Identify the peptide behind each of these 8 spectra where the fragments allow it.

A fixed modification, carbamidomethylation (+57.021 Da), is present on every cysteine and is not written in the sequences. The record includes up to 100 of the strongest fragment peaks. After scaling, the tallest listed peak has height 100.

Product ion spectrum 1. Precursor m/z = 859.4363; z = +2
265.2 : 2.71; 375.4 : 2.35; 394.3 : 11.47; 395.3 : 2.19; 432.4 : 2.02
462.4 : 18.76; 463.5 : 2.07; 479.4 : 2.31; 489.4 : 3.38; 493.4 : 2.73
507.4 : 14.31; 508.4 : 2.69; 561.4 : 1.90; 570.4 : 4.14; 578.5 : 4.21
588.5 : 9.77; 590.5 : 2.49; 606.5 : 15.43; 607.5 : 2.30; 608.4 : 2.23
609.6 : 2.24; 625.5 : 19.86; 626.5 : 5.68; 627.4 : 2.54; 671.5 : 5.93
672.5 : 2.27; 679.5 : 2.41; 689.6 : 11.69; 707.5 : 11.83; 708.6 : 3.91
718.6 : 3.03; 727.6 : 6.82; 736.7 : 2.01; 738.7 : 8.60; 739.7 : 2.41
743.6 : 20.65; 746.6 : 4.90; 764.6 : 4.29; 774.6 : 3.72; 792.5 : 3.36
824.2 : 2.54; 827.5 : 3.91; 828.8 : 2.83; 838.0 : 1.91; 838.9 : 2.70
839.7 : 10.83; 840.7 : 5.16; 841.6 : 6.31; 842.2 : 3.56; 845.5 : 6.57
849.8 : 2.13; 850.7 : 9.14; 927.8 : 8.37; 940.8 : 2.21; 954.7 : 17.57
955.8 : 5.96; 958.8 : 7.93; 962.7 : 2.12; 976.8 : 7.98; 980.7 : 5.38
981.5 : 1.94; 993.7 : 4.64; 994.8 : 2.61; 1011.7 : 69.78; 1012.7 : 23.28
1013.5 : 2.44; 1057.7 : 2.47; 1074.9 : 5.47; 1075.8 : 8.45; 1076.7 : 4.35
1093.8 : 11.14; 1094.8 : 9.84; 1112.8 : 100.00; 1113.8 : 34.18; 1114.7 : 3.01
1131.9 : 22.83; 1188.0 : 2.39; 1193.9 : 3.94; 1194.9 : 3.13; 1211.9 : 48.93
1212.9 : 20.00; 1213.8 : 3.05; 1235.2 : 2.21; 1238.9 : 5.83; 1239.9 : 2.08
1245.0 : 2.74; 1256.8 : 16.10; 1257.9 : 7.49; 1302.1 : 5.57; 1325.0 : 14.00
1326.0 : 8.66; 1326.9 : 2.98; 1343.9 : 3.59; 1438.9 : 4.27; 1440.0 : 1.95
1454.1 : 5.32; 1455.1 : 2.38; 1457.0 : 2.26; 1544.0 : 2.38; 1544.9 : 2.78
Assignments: y3 +LSR at 375.4; y4 +S at 462.4; y5 +Y at 625.5; y6 +L at 738.7; y7 +T at 839.7; y8 +D at 954.7; y9 +G at 1011.7; y10 +T at 1112.8; y11 +V at 1211.9; y12 +I at 1325.0; y13 +E at 1454.1; y13^2+ at 727.6; b3 +TYE at 394.3; b4 +I at 507.4; b5 +V at 606.5; b6 +T at 707.5; b7 +G at 764.6; b9 +DT at 980.7; b10 +L at 1093.8; b11 +Y at 1256.8; b12 +S at 1343.9; b13 +L at 1457.0; b14 +S at 1544.0; y9-H2O at 993.7; b4-H2O at 489.4; b5-H2O at 588.5; b6-H2O at 689.6; b7-H2O at 746.6; b9-H2O at 962.7; b10-H2O at 1075.8; b13-H2O at 1438.9; a4 at 479.4; a5 at 578.5; a6 at 679.5; precursor-H2O^2+ at 850.7; b3 isotope at 395.3; y4 isotope at 463.5; b4 isotope at 508.4; y5 isotope at 626.5; b6 isotope at 708.6; y6 isotope at 739.7; y7 isotope at 840.7; y8 isotope at 955.8; b9 isotope at 981.5; y9 isotope at 1012.7; b10-H2O isotope at 1076.7; y10 isotope at 1113.8; y11 isotope at 1212.9; b11 isotope at 1257.9; y12 isotope at 1326.0; b13-H2O isotope at 1440.0; y13 isotope at 1455.1; b14 isotope at 1544.9
Potential peptides: {"TYEIVTGDTLYSLSR": "99%"}
Share of listed intensity explained: 75% | Order not fixed by the main ion series: T1-Y2

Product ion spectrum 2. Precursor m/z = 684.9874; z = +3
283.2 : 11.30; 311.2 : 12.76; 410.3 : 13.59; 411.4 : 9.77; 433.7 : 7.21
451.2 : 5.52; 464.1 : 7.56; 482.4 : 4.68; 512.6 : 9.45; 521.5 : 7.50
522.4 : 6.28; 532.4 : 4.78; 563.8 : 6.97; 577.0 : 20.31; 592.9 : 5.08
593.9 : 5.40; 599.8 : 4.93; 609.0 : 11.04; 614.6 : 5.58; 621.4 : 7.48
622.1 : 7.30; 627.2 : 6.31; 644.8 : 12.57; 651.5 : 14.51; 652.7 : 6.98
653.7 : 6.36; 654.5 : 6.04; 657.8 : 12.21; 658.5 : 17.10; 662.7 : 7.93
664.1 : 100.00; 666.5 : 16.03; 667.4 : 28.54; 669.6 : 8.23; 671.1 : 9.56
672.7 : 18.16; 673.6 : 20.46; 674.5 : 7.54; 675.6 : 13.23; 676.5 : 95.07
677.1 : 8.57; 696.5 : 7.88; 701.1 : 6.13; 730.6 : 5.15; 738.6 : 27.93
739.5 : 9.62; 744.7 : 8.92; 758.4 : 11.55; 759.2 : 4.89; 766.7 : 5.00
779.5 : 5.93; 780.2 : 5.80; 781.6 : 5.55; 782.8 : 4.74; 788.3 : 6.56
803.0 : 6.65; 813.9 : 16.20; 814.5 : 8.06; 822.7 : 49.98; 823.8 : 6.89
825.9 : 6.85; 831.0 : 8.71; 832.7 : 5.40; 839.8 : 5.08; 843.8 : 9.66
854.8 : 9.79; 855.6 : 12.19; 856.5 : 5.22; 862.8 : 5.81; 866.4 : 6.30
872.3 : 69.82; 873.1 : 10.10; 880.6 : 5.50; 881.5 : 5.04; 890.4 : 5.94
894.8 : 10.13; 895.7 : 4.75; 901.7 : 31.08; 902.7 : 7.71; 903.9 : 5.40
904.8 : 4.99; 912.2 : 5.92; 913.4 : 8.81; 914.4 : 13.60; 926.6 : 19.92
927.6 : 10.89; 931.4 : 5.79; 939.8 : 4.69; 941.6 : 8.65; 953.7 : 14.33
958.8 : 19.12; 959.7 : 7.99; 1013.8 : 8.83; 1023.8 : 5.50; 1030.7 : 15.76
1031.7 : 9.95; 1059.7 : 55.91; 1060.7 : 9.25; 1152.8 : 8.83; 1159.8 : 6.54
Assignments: y5 at 651.5; y6 +S at 738.6; y7 +Y at 901.7; y8 +E at 1030.7; y9 +E at 1159.8; y11^2+ +KI at 701.1; y13^2+ +QD at 822.7; y14^2+ +V at 872.3; y15^2+ +Y at 953.7; b2 +M[Oxidation]Y at 311.2; b3 +V at 410.3; b6 +QDK at 781.6; b7 +I at 894.8; b8 +E at 1023.8; b8^2+ at 512.6; b9 +E at 1152.8; b9^2+ at 577.0; b10^2+ +Y at 658.5; b12^2+ +SE at 766.7; b13^2+ +E at 831.0; b14^2+ +V at 880.6; a2 at 283.2; y5 isotope at 652.7; y6 isotope at 739.5; b7 isotope at 895.7; y7 isotope at 902.7; y8 isotope at 1031.7
Potential peptides: {"M[Oxidation]YVQDKIEEYSEEVFK": "99%"}
Share of listed intensity explained: 32% | Order not fixed by the main ion series: Q4-D5, F15-K16

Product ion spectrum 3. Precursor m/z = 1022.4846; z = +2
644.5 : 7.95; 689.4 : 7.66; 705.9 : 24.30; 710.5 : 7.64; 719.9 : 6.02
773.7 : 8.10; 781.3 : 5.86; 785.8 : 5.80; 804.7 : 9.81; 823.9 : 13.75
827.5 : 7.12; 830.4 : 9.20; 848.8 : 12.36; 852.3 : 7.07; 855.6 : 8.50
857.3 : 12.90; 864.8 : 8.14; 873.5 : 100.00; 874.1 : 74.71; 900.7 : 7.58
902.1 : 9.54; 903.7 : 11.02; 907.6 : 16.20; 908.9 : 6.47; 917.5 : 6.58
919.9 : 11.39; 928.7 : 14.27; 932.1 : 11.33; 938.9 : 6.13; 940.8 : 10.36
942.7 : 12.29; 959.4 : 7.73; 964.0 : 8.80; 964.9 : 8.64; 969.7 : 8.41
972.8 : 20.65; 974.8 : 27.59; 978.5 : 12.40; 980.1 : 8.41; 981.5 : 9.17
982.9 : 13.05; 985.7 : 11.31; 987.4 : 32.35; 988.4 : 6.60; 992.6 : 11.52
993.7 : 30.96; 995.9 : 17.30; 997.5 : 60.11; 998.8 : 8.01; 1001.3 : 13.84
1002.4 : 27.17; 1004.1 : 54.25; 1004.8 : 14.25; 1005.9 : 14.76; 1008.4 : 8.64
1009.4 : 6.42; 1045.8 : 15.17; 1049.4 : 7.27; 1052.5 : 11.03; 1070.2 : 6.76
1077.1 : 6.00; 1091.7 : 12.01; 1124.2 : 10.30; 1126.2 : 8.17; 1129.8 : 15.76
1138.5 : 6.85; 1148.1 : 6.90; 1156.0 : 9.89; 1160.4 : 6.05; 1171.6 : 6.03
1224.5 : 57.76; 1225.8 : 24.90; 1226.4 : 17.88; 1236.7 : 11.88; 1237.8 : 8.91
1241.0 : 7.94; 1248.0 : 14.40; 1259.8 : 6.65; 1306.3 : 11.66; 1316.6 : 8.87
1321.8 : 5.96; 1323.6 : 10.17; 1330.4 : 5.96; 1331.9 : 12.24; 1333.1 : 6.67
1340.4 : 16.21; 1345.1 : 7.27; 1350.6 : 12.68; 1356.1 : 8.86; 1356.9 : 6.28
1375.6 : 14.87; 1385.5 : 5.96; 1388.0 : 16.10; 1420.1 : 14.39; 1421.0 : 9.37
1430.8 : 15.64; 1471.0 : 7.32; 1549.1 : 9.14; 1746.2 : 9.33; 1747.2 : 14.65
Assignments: y6 at 689.4; y7 +D at 804.7; y8 +I at 917.5; y9 +G at 974.8; y10 +A at 1045.8; y14^2+ at 710.5; y18 at 1746.2; y18^2+ at 873.5; b14 at 1241.0; b15 +D at 1356.1; y8-NH3 at 900.7; b15 isotope at 1356.9
Potential peptides: {"VAQPTGASGDDAGIDSDLQAR": "90%"}
Share of listed intensity explained: 15% | Order not fixed by the main ion series: V1-Q3, P4-A7, S8-D11, S16-R21

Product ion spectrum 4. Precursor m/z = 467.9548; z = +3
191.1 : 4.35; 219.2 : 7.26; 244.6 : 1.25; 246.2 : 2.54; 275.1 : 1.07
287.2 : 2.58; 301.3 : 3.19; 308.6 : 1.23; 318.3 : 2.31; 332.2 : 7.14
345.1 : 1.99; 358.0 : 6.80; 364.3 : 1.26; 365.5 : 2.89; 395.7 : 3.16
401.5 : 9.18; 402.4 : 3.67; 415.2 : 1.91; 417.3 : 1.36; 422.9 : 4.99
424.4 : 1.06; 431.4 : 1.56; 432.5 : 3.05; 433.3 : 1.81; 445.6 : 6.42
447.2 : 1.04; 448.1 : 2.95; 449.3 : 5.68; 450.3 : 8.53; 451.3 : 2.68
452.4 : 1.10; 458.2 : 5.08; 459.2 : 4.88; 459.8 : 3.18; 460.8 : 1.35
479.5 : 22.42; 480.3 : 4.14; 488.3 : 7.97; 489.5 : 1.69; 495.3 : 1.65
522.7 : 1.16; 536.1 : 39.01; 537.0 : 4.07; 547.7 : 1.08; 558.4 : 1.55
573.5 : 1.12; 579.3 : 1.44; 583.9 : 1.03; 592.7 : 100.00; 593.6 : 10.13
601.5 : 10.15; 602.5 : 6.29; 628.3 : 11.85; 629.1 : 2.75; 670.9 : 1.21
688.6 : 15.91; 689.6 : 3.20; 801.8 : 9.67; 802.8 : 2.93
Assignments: nothing assigned
Potential peptides: no reliable match

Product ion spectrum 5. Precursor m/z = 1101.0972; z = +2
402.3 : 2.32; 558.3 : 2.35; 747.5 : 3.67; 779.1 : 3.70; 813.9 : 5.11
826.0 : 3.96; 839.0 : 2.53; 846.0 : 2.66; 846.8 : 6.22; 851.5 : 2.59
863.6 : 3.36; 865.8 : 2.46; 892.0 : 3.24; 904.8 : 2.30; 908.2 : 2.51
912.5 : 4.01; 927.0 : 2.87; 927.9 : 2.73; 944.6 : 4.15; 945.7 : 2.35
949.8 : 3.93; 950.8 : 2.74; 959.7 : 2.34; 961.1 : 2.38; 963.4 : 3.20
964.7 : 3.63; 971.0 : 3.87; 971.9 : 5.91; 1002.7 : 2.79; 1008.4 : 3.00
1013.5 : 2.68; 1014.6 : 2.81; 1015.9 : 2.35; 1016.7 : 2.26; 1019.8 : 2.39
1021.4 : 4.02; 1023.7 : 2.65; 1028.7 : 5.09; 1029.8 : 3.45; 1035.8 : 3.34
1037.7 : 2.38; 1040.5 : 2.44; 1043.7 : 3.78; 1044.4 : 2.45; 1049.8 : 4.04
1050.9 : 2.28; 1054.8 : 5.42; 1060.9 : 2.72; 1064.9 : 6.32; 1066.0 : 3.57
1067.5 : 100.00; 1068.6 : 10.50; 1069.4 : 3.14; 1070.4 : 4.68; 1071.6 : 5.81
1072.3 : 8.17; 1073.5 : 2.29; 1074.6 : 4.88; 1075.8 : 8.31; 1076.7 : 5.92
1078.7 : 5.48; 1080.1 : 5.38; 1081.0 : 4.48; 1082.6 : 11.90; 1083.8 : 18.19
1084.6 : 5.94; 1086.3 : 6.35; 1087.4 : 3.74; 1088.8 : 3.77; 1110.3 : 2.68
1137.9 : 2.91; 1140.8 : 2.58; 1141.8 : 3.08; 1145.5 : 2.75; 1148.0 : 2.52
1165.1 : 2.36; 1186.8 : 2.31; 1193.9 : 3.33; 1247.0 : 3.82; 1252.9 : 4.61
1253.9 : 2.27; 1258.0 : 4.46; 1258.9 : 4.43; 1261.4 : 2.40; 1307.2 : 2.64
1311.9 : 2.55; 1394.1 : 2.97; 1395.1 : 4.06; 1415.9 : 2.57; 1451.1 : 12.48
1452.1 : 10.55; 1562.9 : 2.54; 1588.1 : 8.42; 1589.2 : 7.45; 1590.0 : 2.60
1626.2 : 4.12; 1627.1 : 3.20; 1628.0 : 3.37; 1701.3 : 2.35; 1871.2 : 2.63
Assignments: y9 at 949.8; y10 +D at 1064.9; y11 +E at 1193.9; y13 +SL at 1394.1; y14 +G at 1451.1; y15 +H at 1588.1; y16 +L at 1701.3; b12 at 1137.9; b13 +D at 1252.9; b14 +Y at 1415.9; b19 at 1871.2; y9 isotope at 950.8; b13 isotope at 1253.9; y14 isotope at 1452.1; y15 isotope at 1589.2
Potential peptides: {"ASGATILHGSLEDYASLLAAIK": "90%"}
Share of listed intensity explained: 15% | Order not fixed by the main ion series: A1-I6, S10-L11, A15-A19, A20-K22

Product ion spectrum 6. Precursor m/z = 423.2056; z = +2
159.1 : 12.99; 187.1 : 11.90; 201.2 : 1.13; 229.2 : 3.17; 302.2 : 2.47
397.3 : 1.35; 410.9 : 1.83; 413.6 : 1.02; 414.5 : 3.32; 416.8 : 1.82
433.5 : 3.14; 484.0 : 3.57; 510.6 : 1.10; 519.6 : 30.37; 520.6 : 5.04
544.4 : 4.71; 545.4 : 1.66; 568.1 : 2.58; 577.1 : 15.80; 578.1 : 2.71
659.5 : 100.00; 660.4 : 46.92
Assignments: y3 +YSK at 397.3; y4 +F at 544.4; y5 +D at 659.5; b2 +SV at 187.1; b3 +D at 302.2; a2 at 159.1; precursor-H2O^2+ at 414.5; y4 isotope at 545.4; y5 isotope at 660.4
Potential peptides: {"SVDFYSK": "95%"}
Share of listed intensity explained: 72% | Order not fixed by the main ion series: S1-V2, Y5-K7

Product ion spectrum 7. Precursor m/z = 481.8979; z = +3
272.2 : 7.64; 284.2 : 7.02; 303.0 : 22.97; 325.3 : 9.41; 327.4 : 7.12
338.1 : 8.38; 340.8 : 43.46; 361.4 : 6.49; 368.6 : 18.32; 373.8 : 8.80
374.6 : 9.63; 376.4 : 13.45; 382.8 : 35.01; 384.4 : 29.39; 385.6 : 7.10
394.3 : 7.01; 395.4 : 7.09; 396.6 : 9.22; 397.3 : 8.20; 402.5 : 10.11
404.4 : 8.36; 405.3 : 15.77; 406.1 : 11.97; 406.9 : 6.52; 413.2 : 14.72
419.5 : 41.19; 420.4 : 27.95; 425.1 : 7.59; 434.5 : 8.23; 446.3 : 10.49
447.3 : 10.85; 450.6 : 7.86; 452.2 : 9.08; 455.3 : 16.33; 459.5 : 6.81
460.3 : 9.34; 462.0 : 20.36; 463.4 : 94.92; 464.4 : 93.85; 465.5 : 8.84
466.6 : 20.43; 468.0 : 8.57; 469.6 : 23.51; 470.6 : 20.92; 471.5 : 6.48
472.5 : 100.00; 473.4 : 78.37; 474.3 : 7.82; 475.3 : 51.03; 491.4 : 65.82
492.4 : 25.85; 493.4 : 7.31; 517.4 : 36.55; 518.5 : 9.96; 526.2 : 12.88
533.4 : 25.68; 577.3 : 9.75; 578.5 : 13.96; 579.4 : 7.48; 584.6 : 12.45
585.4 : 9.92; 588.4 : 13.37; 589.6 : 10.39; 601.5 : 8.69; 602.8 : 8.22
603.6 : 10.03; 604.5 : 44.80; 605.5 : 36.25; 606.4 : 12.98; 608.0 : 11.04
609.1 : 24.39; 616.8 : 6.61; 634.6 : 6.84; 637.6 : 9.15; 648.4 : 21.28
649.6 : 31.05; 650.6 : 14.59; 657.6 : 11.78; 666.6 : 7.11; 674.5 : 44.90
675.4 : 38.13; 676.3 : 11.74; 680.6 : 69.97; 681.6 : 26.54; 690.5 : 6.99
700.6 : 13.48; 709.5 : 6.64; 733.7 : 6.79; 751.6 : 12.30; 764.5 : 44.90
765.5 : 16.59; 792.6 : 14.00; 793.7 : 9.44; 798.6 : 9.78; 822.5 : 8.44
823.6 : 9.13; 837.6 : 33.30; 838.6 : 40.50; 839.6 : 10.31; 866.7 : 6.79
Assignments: y3 +NLR at 402.5; y4 +D at 517.4; y5 +Y at 680.6; y5^2+ at 340.8; y6 +W at 866.7; b3 +HQQ at 394.3; b5 +SP at 578.5; b6 +W at 764.5; b6^2+ at 382.8; y4 isotope at 518.5; y5 isotope at 681.6; b6 isotope at 765.5
Potential peptides: {"HQQSPWYDNLR": "75%"}

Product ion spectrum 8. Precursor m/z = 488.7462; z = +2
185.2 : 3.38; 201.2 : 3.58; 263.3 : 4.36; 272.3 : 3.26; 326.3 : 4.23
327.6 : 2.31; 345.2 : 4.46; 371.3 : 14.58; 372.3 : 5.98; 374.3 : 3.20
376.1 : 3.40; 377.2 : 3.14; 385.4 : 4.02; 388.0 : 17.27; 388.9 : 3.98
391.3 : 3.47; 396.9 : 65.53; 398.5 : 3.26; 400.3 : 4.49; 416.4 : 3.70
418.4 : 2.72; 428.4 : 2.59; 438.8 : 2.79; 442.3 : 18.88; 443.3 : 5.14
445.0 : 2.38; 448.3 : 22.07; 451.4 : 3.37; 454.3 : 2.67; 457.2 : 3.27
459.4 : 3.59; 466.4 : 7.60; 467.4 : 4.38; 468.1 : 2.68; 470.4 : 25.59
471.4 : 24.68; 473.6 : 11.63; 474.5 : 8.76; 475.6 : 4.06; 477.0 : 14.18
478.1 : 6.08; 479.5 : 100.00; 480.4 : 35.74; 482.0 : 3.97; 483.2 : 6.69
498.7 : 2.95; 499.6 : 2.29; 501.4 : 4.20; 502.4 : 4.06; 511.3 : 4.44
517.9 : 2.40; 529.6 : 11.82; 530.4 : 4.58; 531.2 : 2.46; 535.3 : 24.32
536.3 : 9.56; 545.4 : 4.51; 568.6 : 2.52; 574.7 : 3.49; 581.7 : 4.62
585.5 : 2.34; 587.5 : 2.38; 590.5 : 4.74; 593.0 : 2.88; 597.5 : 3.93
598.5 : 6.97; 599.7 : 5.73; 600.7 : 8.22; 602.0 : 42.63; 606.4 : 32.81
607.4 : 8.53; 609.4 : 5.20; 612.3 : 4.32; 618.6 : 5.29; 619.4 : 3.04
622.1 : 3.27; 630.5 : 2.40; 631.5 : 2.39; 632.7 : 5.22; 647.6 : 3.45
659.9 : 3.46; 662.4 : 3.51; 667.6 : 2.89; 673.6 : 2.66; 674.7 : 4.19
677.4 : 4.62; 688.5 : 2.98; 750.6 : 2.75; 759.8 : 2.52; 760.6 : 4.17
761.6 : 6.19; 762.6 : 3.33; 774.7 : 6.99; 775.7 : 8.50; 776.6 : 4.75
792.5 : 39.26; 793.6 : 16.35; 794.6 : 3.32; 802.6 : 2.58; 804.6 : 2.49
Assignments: y3 +TDR at 391.3; y4 +G at 448.3; y5 +S at 535.3; y6 +A at 606.4; y7 +W at 792.5; y7^2+ at 396.9; b2 +AL at 185.2; b3 +W at 371.3; b4 +A at 442.3; y2-H2O at 272.3; y7-H2O^2+ at 388.0; b5-H2O at 511.3; precursor-H2O^2+ at 479.5; b4 isotope at 443.3; y5 isotope at 536.3; y6 isotope at 607.4; y7 isotope at 793.6
Potential peptides: {"ALWASGTDR": "99%"}
Share of listed intensity explained: 45% | Order not fixed by the main ion series: A1-L2, T7-R9

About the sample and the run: In terms of species, the sample is from Selaginella moellendorffii. Recorded for this sample: run type: fraction series; material: green tissue; extract: native protein extract, size exclusion chromatography; fraction: SEC fraction 30. Proteins were digested with trypsin. Measurements were performed with Orbitrap Fusion Lumos as the instrument. Low-resolution MS/MS; allow 0.5 m/z on fragment masses.